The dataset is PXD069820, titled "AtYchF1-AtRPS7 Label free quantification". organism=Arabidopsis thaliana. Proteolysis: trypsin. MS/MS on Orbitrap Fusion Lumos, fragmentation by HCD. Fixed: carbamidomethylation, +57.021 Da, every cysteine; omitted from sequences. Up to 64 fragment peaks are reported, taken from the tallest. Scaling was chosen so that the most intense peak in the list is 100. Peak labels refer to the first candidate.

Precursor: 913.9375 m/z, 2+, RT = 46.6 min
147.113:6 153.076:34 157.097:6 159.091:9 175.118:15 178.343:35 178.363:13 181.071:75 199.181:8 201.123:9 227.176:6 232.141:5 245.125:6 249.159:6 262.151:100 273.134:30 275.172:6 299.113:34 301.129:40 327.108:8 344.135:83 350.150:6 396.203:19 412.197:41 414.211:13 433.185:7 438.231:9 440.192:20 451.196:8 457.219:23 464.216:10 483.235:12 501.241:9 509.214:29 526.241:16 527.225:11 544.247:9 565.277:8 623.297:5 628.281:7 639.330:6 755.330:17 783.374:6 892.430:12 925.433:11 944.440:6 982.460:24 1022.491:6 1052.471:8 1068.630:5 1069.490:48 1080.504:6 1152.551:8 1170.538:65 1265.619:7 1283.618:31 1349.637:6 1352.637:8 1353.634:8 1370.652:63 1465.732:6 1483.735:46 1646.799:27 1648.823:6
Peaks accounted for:
a1: 153.076
y1: 175.118
b1: 181.071
internal LS: 201.123
y2-NH3: 245.125
y2: 262.151
b2: 344.135
b3: 457.219
b4-H2O: 526.241
b4: 544.247
b5-H2O: 639.330
y7: 755.330
y9: 925.433
y10: 982.460
y11-NH3: 1052.471
y11: 1069.490
y12: 1170.538
y13-H2O: 1265.619
y13: 1283.618
y14-H2O: 1352.637
y14-NH3: 1353.634
y14: 1370.652
y15-H2O: 1465.732
y15: 1483.735
y16: 1646.799
Plausible peptides:
1) (+43.01)-HYLSLTSGGLGAYSDSR	probable
Elemental formula: C78H119N23O28
Precursor error: +0.5 ppm
Cleavages seen: 11 of 16
Order not shown by the fragments: G9-L10, G11-D15